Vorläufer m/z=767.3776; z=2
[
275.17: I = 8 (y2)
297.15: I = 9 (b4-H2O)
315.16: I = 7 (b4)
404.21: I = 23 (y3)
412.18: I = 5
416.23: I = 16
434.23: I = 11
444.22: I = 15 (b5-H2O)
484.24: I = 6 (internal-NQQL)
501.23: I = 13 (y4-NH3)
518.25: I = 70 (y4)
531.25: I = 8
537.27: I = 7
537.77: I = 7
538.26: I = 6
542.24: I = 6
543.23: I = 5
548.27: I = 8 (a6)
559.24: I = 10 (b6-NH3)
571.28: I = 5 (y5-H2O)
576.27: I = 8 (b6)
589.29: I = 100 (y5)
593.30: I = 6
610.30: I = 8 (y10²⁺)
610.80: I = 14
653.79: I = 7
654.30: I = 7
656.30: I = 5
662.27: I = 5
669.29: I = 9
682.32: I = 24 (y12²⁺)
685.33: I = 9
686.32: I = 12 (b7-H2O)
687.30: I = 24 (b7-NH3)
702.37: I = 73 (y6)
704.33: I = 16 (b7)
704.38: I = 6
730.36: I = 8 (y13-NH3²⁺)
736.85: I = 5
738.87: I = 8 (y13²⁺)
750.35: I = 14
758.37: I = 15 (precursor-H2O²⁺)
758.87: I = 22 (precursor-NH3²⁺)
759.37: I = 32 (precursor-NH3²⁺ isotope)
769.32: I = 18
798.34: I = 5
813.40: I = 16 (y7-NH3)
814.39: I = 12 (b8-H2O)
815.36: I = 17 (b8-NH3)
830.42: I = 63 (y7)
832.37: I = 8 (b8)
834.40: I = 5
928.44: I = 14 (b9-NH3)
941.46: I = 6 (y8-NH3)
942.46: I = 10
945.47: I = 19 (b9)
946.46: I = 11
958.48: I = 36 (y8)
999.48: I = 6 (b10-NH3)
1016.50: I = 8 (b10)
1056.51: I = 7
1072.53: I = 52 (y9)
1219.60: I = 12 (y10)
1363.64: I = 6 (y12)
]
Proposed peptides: {"GLGSFNQQLANEQK": "almost certain"}
Modified residues: none | Formula: C65H104N20O23 | Theoretical neutral mass: 1532.7583 Da | Precursor mass error: -11.5 ppm | Intensity explained: 79% | Measured neutral mass: 1532.741 Da

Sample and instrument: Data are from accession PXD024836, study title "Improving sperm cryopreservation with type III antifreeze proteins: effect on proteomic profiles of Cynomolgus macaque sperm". Recorded for this sample: organism: Macaca fascicularis; material: sperm. The digest was prepared with trypsin. The mass spectrometer used for acquisition was timsTOF Pro.